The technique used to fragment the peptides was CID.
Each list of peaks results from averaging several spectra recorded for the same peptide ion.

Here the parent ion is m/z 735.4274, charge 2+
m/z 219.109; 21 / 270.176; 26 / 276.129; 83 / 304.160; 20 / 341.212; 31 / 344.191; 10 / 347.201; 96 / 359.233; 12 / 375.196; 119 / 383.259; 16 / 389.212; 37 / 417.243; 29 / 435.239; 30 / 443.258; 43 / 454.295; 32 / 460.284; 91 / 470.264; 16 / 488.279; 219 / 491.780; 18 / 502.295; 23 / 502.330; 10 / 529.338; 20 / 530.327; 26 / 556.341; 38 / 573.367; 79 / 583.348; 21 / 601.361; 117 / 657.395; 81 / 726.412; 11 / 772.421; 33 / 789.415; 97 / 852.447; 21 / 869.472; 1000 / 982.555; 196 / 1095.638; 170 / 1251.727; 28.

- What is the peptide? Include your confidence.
  AFGVLIPDQGIALR 99%

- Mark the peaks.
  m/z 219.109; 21 b2 / 270.176; 26 int GVL / 276.129; 83 b3 / 304.160; 20 int FGV / 341.212; 31 none / 344.191; 10 none / 347.201; 96 a4 / 359.233; 12 y3 / 375.196; 119 b4 / 383.259; 16 int GVLI / 389.212; 37 none / 417.243; 29 int FGVL / 435.239; 30 y8++ / 443.258; 43 none / 454.295; 32 none / 460.284; 91 a5 / 470.264; 16 b5-H2O / 488.279; 219 b5 / 491.780; 18 y9++ / 502.295; 23 none / 502.330; 10 none / 529.338; 20 y5 / 530.327; 26 none / 556.341; 38 none / 573.367; 79 a6 / 583.348; 21 b6-H2O / 601.361; 117 b6 / 657.395; 81 y6 / 726.412; 11 prec-H2O++ / 772.421; 33 y7 / 789.415; 97 none / 852.447; 21 y8-NH3 / 869.472; 1000 y8 / 982.555; 196 y9 / 1095.638; 170 y10 / 1251.727; 28 y12.

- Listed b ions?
  b2, b3, b4, b5 and b6.

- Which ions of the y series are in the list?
  y3, y5, y6, y7, y8, y9, y10 and y12.

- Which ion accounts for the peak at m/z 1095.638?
  Peak m/z 1095.638 -> y10: the last 10 residues (LIPDQGIALR), charge 1+.